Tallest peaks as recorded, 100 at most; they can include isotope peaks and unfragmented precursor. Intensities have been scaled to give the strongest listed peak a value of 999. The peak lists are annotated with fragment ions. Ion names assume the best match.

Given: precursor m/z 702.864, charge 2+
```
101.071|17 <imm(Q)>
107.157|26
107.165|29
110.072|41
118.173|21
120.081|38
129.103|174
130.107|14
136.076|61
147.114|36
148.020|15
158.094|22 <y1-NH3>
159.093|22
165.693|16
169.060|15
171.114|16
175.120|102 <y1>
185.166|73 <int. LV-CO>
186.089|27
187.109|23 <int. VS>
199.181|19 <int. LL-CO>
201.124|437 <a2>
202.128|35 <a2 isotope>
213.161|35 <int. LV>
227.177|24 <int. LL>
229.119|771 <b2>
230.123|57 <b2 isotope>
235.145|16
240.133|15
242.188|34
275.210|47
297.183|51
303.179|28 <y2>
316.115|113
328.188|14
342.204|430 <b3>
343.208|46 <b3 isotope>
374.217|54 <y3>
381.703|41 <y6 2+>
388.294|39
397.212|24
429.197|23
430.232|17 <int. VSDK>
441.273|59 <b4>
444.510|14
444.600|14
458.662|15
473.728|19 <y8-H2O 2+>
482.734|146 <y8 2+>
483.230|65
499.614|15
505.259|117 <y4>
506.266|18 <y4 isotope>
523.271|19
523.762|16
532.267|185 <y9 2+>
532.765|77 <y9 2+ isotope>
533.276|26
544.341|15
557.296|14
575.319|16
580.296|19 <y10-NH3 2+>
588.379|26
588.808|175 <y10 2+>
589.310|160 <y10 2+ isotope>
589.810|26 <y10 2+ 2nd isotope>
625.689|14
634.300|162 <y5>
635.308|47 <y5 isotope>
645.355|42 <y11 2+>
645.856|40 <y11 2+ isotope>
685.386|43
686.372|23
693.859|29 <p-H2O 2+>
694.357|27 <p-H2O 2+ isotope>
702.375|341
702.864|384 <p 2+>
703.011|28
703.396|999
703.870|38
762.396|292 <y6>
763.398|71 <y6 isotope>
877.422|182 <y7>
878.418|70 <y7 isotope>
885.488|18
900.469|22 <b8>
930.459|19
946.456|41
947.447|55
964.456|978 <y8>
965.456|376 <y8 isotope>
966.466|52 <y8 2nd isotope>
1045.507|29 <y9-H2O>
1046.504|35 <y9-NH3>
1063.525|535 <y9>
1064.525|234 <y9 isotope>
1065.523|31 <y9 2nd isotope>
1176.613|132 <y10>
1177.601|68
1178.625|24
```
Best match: DLLVSDKEMAQR, very high
PTMs: none | Share of listed intensity explained: 71% | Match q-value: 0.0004 | Protein: Dihydroxy-acid dehydratase, mitochondrial (ILV3, P39522) | Organism: Saccharomyces cerevisiae | Measured neutral mass: 1403.713 Da | Cleavage: one end was not made by the enzyme | Order not fixed by the main ion series: none

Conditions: Sample: Saccharomyces cerevisiae. Conditions of this sample: material: mitochondria; genotype: wild type; method: Orbitrap Exploris 480, DDA positive mode. The sample was digested using trypsin. Ion dissociation was performed by HCD.